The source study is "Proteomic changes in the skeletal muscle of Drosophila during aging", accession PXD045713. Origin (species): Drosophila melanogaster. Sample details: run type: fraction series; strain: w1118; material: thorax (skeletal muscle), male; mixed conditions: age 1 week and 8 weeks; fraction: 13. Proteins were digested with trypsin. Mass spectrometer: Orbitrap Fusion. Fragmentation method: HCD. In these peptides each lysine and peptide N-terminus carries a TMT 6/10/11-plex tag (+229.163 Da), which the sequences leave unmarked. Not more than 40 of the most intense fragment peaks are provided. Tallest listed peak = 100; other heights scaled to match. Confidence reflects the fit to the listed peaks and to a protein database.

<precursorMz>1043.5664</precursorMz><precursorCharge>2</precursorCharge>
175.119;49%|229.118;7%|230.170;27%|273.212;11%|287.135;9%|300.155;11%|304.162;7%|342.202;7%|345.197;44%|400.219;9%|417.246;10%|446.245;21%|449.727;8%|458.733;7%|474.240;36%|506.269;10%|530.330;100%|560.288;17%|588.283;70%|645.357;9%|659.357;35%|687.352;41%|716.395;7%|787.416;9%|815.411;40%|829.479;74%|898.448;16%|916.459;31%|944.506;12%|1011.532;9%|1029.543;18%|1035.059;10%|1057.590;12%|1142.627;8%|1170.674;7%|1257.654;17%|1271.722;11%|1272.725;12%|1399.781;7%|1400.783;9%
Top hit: DENVQTIIDLADILER
Confidence in the match: very high, 99%
Runners-up: none close
Modifications: only the fixed ones; Theoretical neutral mass: 2085.1157 Da; Precursor error: +1.2 ppm; Explained intensity: 96%; Backbone bonds with an ion: 15 of 15; From protein: Eukaryotic translation initiation factor 3 subunit K (eIF3k, Q9W2D9); Location: 100-115
Peaks accounted for: y1 175.12, y2 304.16, y3 417.25, y4 530.33, y5 645.36, y6 716.40, y7 829.48, y8 944.51, y9 1057.59, y10 1170.67, y11 1271.72, y12 1399.78, b1 345.20, b2 474.24, b3 588.28, b4 687.35, b5 815.41, b6 916.46, b7 1029.54, b8 1142.63, b9 1257.65, y2-NH3 287.14, y3-NH3 400.22, b6-H2O 898.45, b7-H2O 1011.53, a2 446.25, a3 560.29, a4 659.36, a5 787.42, precursor-NH3 2+ 1035.06, int. ID 229.12, int. DLA 300.16, int. IID 342.20, cleaved tag 230.17, y11 isotope 1272.73, y12 isotope 1400.78